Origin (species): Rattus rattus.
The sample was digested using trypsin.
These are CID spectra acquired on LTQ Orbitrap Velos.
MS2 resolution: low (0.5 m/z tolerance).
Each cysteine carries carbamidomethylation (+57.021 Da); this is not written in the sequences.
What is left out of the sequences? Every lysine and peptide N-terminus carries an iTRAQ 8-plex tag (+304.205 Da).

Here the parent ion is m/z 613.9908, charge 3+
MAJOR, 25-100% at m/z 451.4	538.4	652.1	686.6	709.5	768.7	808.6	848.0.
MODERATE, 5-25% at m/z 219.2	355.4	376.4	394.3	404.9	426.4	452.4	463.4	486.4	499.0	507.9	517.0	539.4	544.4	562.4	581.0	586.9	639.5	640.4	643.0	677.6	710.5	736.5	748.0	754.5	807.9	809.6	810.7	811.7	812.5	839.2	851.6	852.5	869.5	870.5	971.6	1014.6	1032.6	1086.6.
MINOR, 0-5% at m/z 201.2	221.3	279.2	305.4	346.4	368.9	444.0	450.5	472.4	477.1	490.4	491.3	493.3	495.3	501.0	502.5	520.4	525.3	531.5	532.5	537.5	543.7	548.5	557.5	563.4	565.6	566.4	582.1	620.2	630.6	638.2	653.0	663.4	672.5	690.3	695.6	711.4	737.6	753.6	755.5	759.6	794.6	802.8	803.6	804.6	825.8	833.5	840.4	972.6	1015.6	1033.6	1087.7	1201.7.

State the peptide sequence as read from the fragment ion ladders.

The precursor ion at m/z 613.9908 carries charge 3+, so its neutral mass is 1838.951 Da.

The y ladder begins at 19.018 (water plus a proton) and is read from the C-terminus:
y1 451.4: +432.4 = K(+304.21)
y2 538.4: +87.0 = S
y3 639.5: +101.1 = T
y4 754.5: +115.0 = D
y5 869.5: +115.0 = D
y6 1032.6: +163.1 = Y
The whole peptide (MH+) lies 807.4 above the last y ion, matching a gap that could be A + K(+304.21), after taking off the terminal +304.21

b-ion series, N-terminus onward, starting at 1.007 (a proton):
b1 376.4: +375.4 = A with the terminal +304.21
b2 463.4: +87.0 = S
b3 562.4: +99.0 = V
b4 709.5: +147.1 = possibly F, or M(+15.99)
b5 808.6: +99.1 = V
b6 971.6: +163.0 = Y
b7 1086.6: +115.0 = D
b8 1201.7: +115.1 = D
From the final b ion to the whole peptide (MH+ minus water): 620.2 = residues left unassigned

That gives ASV<147.1>VYDDTSK; these steps do not settle the rest.

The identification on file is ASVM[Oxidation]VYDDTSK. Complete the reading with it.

Gap 147.1 -> M[Oxidation] (147.035)
Whole peptide: calculated 1838.955 Da, measured 1838.951.

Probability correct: 99%
Assigned peaks: 451.4 y1; 538.4 y2; 639.5 y3; 754.5 y4; 869.5 y5; 1032.6 y6; 517.0 y6++; 566.4 y7++; 376.4 b1; 463.4 b2; 562.4 b3; 709.5 b4; 355.4 b4++; 808.6 b5; 404.9 b5++; 971.6 b6; 486.4 b6++; 1086.6 b7; 1201.7 b8; 652.1 b9++; 520.4 y2-H2O; 736.5 y4-H2O; 851.6 y5-H2O; 507.9 y6-H2O++; 643.0 b9-H2O++; 686.6 b10-H2O++; 452.4 y1 13C; 539.4 y2 13C; 563.4 b3 13C; 640.4 y3 13C; 710.5 b4 13C; 737.6 y4-H2O 13C; 755.5 y4 13C; 809.6 b5 13C; 870.5 y5 13C; 972.6 b6 13C; 1033.6 y6 13C; 1087.7 b7 13C